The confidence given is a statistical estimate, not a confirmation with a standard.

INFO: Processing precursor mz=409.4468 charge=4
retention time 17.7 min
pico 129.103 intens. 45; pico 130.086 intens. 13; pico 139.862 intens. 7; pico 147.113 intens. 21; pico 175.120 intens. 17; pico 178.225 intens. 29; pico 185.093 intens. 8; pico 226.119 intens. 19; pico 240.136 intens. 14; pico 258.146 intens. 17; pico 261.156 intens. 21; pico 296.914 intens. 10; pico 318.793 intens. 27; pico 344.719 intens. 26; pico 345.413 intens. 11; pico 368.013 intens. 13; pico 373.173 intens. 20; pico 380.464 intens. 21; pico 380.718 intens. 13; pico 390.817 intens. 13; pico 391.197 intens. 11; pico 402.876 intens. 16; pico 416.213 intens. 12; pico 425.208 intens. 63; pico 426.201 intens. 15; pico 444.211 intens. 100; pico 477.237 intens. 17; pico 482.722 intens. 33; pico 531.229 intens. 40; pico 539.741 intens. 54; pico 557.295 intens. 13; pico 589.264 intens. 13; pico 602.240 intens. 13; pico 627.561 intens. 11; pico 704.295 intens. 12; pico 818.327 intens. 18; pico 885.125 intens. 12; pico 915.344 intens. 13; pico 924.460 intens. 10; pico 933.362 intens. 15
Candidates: {"KEDALNDTRDSENK": "99%"}
Modifications: none | Formula: C64H107N21O29 | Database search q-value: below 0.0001
Assignments:
pico 129.103 intens. 45 y1-H2O+; pico 130.086 intens. 13 y1-NH3+; pico 139.862 intens. 7 ?; pico 147.113 intens. 21 y1+; pico 175.120 intens. 17 ?; pico 178.225 intens. 29 ?; pico 185.093 intens. 8 ?; pico 226.119 intens. 19 ?; pico 240.136 intens. 14 b2-H2O+; pico 258.146 intens. 17 b2+; pico 261.156 intens. 21 y2+; pico 296.914 intens. 10 ?; pico 318.793 intens. 27 ?; pico 344.719 intens. 26 ?; pico 345.413 intens. 11 ?; pico 368.013 intens. 13 ?; pico 373.173 intens. 20 b3+; pico 380.464 intens. 21 ?; pico 380.718 intens. 13 ?; pico 390.817 intens. 13 ?; pico 391.197 intens. 11 ?; pico 402.876 intens. 16 ?; pico 416.213 intens. 12 a4+; pico 425.208 intens. 63 y7++; pico 426.201 intens. 15 b4-H2O+; pico 444.211 intens. 100 b4+; pico 477.237 intens. 17 y4+; pico 482.722 intens. 33 y8++; pico 531.229 intens. 40 y9-NH3++; pico 539.741 intens. 54 y9++; pico 557.295 intens. 13 b5+; pico 589.264 intens. 13 ?; pico 602.240 intens. 13 ?; pico 627.561 intens. 11 ?; pico 704.295 intens. 12 ?; pico 818.327 intens. 18 ?; pico 885.125 intens. 12 ?; pico 915.344 intens. 13 ?; pico 924.460 intens. 10 ?; pico 933.362 intens. 15 ?

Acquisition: Proteins were cut into peptides with trypsin. The instrument in this experiment was Orbitrap Fusion Lumos; ions were fragmented by HCD.